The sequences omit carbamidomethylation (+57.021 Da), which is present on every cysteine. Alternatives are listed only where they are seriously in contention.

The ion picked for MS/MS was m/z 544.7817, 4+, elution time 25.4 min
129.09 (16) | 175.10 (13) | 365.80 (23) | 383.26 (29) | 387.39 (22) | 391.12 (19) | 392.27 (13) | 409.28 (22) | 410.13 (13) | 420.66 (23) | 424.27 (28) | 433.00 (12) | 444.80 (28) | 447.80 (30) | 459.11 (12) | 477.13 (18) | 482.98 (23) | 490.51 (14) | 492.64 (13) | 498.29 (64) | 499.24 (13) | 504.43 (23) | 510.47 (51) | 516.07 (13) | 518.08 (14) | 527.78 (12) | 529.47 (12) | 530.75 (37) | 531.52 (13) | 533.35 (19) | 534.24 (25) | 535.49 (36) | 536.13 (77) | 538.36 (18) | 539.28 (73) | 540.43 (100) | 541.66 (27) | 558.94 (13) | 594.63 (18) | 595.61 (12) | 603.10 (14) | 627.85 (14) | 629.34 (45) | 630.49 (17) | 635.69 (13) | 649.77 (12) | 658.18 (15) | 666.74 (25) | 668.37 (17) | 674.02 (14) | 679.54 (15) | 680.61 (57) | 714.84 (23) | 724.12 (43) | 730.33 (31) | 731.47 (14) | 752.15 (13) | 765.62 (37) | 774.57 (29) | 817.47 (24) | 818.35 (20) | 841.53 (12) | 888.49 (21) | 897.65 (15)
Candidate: RPSQRSKYLATASTMDHAR
Probability correct: 0.99
Chemical formula: C90H150N32O29S
Monoisotopic mass: 2175.0967 Da
Precursor mass error: +0.4 ppm
Protein's organism: Mus musculus
Assignments:
540.43	parent-H2O⁴⁺
498.29	y4
680.61	b12²⁺
629.34	y5
724.12	b13²⁺
530.75	y10²⁺
765.62	b14-H2O²⁺
730.33	y6
774.57	b14²⁺
383.26	y3
444.80	y8²⁺
817.47	y7
365.80	y6²⁺
409.28	y7²⁺
888.49	y8
594.63	b10²⁺
630.49	y5+i
897.65	b16²⁺
731.47	y6+i
558.94	b9²⁺
499.24	y4+i
175.10	y1

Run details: In terms of species, the sample is from Mus musculus. Digested with trypsin. Mass spectrometer Orbitrap Fusion ETD, fragmentation HCD. MS2 resolution: low (0.5 m/z tolerance).